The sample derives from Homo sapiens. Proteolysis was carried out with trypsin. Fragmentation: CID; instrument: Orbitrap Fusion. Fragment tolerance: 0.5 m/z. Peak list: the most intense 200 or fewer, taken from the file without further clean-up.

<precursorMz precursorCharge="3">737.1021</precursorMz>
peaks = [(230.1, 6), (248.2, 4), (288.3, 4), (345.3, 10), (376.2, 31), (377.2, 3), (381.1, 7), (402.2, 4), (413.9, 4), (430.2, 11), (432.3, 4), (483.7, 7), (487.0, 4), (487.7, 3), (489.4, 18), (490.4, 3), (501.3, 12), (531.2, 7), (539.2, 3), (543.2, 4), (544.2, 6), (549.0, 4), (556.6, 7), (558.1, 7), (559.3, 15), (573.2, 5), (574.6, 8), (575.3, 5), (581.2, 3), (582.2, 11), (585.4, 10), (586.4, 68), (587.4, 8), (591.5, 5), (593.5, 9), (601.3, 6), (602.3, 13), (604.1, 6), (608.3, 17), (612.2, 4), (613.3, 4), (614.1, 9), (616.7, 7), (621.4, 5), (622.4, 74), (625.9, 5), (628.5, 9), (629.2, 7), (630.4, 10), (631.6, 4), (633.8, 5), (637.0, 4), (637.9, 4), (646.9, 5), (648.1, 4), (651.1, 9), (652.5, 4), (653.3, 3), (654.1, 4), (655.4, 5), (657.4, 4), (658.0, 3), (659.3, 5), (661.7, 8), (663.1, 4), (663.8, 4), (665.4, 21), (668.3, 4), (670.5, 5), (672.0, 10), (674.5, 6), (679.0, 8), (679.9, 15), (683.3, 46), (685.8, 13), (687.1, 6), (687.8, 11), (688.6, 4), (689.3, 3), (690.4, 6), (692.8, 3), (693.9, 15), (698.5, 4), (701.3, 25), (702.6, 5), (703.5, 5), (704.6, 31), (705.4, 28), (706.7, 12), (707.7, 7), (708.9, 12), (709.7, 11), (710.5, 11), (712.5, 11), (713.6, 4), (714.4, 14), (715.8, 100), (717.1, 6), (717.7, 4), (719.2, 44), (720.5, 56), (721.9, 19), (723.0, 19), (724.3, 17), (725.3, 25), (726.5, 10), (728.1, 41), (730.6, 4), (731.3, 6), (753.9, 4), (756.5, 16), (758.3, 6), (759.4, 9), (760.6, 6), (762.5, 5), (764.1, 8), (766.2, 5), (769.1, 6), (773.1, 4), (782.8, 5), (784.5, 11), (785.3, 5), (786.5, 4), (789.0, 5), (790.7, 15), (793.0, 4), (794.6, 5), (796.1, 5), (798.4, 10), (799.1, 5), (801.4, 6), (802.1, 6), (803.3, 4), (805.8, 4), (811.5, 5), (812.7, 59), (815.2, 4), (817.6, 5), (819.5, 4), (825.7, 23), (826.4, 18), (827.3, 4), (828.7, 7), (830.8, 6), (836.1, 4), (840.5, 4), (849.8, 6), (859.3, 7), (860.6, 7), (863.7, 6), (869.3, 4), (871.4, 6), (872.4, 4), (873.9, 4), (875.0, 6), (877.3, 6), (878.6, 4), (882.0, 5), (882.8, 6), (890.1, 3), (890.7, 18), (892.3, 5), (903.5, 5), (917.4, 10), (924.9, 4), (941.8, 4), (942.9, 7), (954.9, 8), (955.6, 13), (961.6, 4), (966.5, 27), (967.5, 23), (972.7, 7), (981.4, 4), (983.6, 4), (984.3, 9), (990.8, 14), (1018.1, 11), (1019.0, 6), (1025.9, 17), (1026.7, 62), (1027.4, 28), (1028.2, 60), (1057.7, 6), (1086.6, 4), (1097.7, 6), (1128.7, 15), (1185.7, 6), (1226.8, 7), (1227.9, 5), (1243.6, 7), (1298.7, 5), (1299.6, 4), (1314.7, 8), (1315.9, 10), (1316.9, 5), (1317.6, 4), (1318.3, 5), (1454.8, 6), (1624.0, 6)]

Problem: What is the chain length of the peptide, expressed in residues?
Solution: Peptide length = 16 residues.

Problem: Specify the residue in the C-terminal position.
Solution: K = lysine.

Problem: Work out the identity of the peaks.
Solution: 376.2 = y1; 377.2 = y1 isotope; 430.2 = b2; 489.4 = y2; 490.4 = y2 isotope; 501.3 = b8++; 559.3 = b3; 574.6 = b14+++; 586.4 = y3; 587.4 = y3 isotope; 602.3 = a4; 622.4 = b10++; 630.4 = b4; 683.3 = y9++; 756.5 = y4; 790.7 = y12++; 812.7 = b13++; 826.4 = y13++; 890.7 = y14++; 917.4 = b15++; 954.9 = y15++; 966.5 = y6; 1243.6 = b10

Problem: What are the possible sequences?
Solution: {"(+229.16)-AEEAGGTRLEPLK(+42.01)PLK(+229.16)": "99%"}

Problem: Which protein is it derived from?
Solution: Proline-rich protein 12 (PRR12, Q9ULL5), residues 1211 to 1226.